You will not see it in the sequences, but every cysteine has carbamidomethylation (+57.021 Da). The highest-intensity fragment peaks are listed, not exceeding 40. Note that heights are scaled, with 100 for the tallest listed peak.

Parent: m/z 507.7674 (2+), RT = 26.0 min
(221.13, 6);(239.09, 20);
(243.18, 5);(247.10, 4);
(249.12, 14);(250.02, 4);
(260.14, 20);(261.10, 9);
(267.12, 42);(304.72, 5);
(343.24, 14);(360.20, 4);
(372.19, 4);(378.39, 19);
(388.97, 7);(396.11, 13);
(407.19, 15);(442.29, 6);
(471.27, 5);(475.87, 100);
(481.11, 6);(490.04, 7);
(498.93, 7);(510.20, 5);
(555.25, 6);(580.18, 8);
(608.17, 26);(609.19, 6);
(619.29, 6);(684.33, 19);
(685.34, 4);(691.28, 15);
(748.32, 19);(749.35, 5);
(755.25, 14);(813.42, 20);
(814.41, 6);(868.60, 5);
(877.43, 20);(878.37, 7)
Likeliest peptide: HEELVM(+15.99)LK
How sure: 99%
PTMs: oxidation on M6
Elemental formula: C44H75N11O14S
Monoisotopic mass: 1013.5216 Da
Matched intensity: 48%
Protein: Uncharacterized protein YfmG (yfmG, O34722)
Residues: 163-170
Species: Bacillus subtilis
Precursor neutral mass: 1013.520 Da
Annotation: 239.09 a2, 243.18 y2-NH3, 249.12 b2-H2O, 260.14 y2, 267.12 b2, 378.39 b6++, 396.11 b3, 407.19 y3, 608.17 b5, 609.19 b5 iso1, 619.29 y5, 748.32 y6, 749.35 y6 iso1, 755.25 b6, 877.43 y7, 878.37 y7 iso1

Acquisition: Sample from Bacillus subtilis subsp. subtilis NCIB 3610 = ATCC 6051 = DSM 10. Sample conditions: strain: NCIB 3610; material: pellicle biofilm cells; time: 28 h. Protease used: trypsin. Fragmentation type: HCD. Fragment tolerance: 0.5 m/z.